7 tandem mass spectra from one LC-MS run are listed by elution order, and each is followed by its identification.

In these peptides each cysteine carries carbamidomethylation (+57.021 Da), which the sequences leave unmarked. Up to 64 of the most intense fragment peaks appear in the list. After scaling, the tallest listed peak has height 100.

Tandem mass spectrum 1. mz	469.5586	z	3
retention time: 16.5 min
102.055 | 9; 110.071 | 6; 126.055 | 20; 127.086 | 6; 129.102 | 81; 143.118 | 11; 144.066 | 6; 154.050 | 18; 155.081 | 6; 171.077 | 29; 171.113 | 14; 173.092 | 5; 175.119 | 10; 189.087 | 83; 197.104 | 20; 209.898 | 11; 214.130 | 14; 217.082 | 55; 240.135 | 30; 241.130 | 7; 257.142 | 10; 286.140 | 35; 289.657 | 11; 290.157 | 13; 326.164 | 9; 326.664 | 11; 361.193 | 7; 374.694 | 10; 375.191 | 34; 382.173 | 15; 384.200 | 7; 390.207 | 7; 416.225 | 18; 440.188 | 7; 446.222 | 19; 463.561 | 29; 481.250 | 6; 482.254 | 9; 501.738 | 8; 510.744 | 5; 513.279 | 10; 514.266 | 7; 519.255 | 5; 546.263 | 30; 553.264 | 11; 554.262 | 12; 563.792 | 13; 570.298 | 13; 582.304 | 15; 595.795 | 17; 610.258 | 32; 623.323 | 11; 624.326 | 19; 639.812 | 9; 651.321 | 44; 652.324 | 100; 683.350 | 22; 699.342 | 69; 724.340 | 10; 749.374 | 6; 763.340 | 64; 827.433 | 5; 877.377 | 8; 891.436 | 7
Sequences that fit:
1. SEVAEKPM[+15.9949]ETNR	very strong, 99%
Modifications: oxidation on M8
Formula: C56H95N17O23S
Error: +2.3 ppm
Neutral mass: 1405.654 Da
Peak identities:
a2	189.087
y6-CH4SO	699.342
y6	763.340
b2	217.082
y9(2+)	546.263
y7(2+)	446.222
y10(2+)	595.795
y6(2+)	382.173
y1	175.119
Imm-E	102.055
y8-H2O(2+)	501.738
y7	891.436
y9-CH4SO(2+)	514.266
y3	390.207
y4	519.255
y8(2+)	510.744
y7-CH4SO	827.433

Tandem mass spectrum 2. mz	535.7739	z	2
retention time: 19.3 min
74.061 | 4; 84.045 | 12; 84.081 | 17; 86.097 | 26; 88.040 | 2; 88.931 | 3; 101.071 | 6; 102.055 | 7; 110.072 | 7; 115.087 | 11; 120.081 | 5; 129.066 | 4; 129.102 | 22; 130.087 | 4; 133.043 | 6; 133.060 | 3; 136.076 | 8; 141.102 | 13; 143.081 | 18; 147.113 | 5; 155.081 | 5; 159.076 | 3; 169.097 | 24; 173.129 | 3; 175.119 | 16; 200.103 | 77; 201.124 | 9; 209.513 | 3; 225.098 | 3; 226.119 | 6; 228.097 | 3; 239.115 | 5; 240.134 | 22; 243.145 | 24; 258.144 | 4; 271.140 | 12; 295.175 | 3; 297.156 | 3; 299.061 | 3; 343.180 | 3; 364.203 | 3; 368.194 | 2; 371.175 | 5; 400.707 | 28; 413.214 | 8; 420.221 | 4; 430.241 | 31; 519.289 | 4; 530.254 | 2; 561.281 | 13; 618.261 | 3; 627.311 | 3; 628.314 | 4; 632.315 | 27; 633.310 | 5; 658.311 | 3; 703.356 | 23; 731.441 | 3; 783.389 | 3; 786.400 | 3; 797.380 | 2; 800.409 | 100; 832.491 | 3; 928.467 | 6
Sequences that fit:
1. AAGAPAAMPASR	very strong, 99%
Modifications: none
Formula: C44H75N15O14S
Error: -0.6 ppm
Neutral mass: 1069.533 Da
Peak identities:
y8	800.409
b3	200.103
y4	430.241
y8(2+)	400.707
y6	632.315
a4	243.145
internal-AP	169.097
y7	703.356
internal-APA	240.134
b2	143.081
y1	175.119
internal-AP-CO	141.102
y5	561.281
b4	271.140
a2	115.087
y4-NH3	413.214
internal-GAP	226.119
y10	928.467
internal-AG-CO	101.071
internal-PAAM	371.175
internal-AG	129.066
y7-H2O(2+)	343.180
internal-AS	159.076
y8-NH3	783.389
internal-AGAP	297.156
b5	368.194

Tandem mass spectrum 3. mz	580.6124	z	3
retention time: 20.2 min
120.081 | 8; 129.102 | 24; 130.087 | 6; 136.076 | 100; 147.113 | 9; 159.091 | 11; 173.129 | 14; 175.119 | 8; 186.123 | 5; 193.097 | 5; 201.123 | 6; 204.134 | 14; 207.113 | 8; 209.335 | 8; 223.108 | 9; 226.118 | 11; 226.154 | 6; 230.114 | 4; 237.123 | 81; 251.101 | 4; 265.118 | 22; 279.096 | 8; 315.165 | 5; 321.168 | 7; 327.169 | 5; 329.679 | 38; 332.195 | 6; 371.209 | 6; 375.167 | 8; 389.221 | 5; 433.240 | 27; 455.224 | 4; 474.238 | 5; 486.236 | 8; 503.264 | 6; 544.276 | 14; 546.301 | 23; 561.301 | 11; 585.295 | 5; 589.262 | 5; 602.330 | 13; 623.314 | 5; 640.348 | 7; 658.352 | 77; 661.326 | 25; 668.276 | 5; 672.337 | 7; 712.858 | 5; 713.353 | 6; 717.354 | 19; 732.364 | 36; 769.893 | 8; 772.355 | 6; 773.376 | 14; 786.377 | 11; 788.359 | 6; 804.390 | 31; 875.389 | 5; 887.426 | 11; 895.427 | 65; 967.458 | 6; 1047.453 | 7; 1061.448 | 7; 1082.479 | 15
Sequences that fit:
1. KPYNVDSYDPQTQGK	very strong, 99%
Modifications: none
Formula: C76H114N20O27
Error: -0.5 ppm
Neutral mass: 1738.815 Da
Peak identities:
Imm-Y	136.076
y6	658.352
y6(2+)	329.679
b7	804.390
y4	433.240
y1-H2O	129.102
b6	717.354
b9	1082.479
y2	204.134
y5-NH3	544.276
y7	773.376
b5	602.330
b7-H2O	786.377
internal-PQ	226.118
y5	561.301
y1	147.113
internal-SY-CO	223.108
internal-YD	279.096
internal-PYN	375.167
b4-NH3	486.236
y6-H2O	640.348
y6-NH3(2+)	321.168
b14-H2O(2+)	788.359
y3	332.195
b3-H2O	371.209
b4	503.264
y1-NH3	130.087
b8	967.458
b2	226.154
y3-NH3	315.165
y2-H2O	186.123
internal-PQT	327.169
b5-NH3	585.295
b3	389.221
internal-PYNV	474.238
internal-PYNVD	589.262
internal-PQTQ	455.224
internal-QT	230.114
internal-SY	251.101

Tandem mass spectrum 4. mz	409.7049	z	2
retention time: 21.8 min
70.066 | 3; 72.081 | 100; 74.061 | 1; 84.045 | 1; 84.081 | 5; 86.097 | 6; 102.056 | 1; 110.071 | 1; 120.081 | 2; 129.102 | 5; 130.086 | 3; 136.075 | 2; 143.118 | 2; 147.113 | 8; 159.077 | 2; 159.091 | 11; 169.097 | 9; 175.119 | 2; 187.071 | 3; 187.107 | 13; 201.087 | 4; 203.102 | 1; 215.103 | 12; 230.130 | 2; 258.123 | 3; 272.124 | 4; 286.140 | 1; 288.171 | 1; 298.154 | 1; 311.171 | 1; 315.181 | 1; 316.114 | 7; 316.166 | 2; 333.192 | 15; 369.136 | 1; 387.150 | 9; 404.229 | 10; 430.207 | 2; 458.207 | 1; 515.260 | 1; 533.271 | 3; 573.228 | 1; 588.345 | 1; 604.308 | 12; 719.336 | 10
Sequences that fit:
1. VDAEAWK	very strong, 99%
Modifications: none
Formula: C37H55N9O12
Error: -2.2 ppm
Neutral mass: 817.395 Da
Peak identities:
Imm-V	72.081
y2	333.192
a2	187.107
b2	215.103
y5	604.308
Imm-W	159.091
y6	719.336
y3	404.229
internal-DAEA	387.150
y1	147.113
internal-DAE	316.114
y1-H2O	129.102
Imm-K-NH3	84.081
internal-AEA	272.124
internal-AE	201.087
y4	533.271
y1-NH3	130.086
internal-DA	187.071
internal-AW	258.123
y2-NH3	316.166
internal-AW-CO	230.130
internal-DA-CO	159.077
Imm-E	102.056
internal-AEAW	458.207
y2-H2O	315.181
y4-H2O	515.260
Imm-E-H2O	84.045
b3	286.140

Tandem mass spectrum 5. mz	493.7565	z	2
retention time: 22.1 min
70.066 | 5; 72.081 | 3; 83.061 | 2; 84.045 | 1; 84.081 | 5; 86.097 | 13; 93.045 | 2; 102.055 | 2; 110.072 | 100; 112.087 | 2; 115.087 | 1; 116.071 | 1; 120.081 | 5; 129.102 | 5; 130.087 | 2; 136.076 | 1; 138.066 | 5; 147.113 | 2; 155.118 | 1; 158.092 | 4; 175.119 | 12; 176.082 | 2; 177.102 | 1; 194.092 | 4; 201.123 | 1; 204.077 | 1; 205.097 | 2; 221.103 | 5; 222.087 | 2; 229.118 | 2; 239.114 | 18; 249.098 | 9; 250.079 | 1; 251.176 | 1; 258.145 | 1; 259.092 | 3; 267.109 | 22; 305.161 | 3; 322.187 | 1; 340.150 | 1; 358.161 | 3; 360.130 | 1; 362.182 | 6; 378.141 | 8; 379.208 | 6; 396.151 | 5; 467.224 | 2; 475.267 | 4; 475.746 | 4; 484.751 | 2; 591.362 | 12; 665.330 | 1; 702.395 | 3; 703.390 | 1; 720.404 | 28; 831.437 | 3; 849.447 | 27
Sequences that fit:
1. HEEVIGFR	very strong, 99%
Modifications: none
Formula: C44H67N13O13
Error: +0.3 ppm
Neutral mass: 985.498 Da
Peak identities:
Imm-H	110.072
y6	720.404
y7	849.447
b2	267.109
a2	239.114
Imm-L/I	86.097
y1	175.119
y5	591.362
b2-H2O	249.098
b3-H2O	378.141
y3	379.208
y3-NH3	362.182
Imm-F	120.081
b3	396.151
y1-NH3	158.092
y4-NH3	475.267
internal-EEV	358.161
Imm-V	72.081
y6-H2O	702.395
y2-NH3	305.161
y7-H2O	831.437
internal-EE	259.092
Imm-R-NH3	112.087
Imm-E	102.055
precursor-H2O(2+)	484.751
internal-GF	205.097
internal-EV	229.118
Imm-E-H2O	84.045
internal-GF-CO	177.102
internal-EV-CO	201.123
y2	322.187
internal-EEV-H2O	340.150
b6	665.330

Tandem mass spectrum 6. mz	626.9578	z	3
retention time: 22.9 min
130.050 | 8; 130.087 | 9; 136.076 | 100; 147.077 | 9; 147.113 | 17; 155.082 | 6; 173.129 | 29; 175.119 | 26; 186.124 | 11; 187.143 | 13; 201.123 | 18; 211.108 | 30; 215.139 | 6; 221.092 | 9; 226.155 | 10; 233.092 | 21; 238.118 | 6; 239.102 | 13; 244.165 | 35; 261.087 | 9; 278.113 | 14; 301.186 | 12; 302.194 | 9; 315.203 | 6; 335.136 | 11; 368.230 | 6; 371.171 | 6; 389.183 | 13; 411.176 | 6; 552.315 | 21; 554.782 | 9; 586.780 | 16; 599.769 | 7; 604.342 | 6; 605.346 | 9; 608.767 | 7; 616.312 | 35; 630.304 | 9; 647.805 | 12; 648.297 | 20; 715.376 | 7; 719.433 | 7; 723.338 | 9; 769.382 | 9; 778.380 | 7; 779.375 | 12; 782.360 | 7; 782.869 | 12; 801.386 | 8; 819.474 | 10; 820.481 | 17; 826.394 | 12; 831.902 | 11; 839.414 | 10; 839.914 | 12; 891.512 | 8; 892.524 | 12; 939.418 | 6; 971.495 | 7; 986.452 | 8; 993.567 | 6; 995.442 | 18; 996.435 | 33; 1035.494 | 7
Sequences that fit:
1. YNGVSWHQQYPGM[+15.9949]APK	strong, 95%
Modifications: oxidation on M13
Formula: C85H119N23O24S
Error: -0.2 ppm
Neutral mass: 1877.852 Da
Peak identities:
Imm-Y	136.076
y2	244.165
y6	616.312
y6-CH4SO	552.315
y1	147.113
y10(2+)	586.780
b2	278.113
internal-QYP	389.183
y7	779.375
b3	335.136
y2-H2O	226.155
y12(2+)	723.338
y1-NH3	130.087
b2-NH3	261.087
y14-CH4SO(2+)	769.382
y10-CH4SO(2+)	554.782
y14(2+)	801.386
y9-CH4SO	971.495
y7-CH4SO	715.376
y9	1035.494
internal-SWH	411.176
y3	315.203

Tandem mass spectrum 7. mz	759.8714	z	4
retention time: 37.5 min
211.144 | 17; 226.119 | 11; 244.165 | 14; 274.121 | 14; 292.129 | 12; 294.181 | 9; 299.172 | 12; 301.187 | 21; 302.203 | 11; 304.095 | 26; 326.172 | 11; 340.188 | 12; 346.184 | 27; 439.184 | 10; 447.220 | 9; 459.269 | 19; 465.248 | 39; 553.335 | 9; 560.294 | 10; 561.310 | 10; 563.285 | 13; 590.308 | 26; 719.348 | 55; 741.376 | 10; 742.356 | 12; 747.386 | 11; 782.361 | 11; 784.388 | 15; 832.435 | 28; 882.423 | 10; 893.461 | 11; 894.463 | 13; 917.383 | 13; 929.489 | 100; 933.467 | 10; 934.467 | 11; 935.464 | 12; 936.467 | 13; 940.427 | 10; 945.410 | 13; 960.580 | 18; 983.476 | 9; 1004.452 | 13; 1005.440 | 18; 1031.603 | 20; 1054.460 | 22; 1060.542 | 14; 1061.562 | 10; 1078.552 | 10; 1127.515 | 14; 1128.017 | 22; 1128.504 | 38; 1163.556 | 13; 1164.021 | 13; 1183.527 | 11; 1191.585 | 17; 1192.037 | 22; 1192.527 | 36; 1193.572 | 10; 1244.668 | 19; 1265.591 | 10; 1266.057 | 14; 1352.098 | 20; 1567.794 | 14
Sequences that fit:
1. GMADQDGLEPVIDKPPEDSLPLEMLGNR	strong, 90%
Modifications: none
Formula: C129H210N34O46S2
Error: -0.5 ppm
Neutral mass: 3035.456 Da
Peak identities:
y8	929.489
y6	719.348
y8(2+)	465.248
y7	832.435
y3	346.184
y5	590.308
y4	459.269
y14(2+)	784.388
y14	1567.794
y19(2+)	1060.542
internal-LEP	340.188
internal-EPV	326.172
internal-PPED	439.184
internal-PVIDK	553.335

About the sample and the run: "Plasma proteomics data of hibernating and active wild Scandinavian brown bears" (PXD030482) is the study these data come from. The sample comes from Ursus arctos arctos. EDTA plasma denatured with deoxycholate, reduced, alkylated, 50K MWCO filtration, permeate trypsin digested, StageTip desalted; nanoLC (C18, 60 min gradient) Q Exactive HF, data-dependent top-20 HCD, positive mode. Recorded for this sample: material: blood plasma (EDTA); extract: 50K MWCO filter permeate. The proteins had been digested by trypsin. Measured on Q Exactive HF (HCD).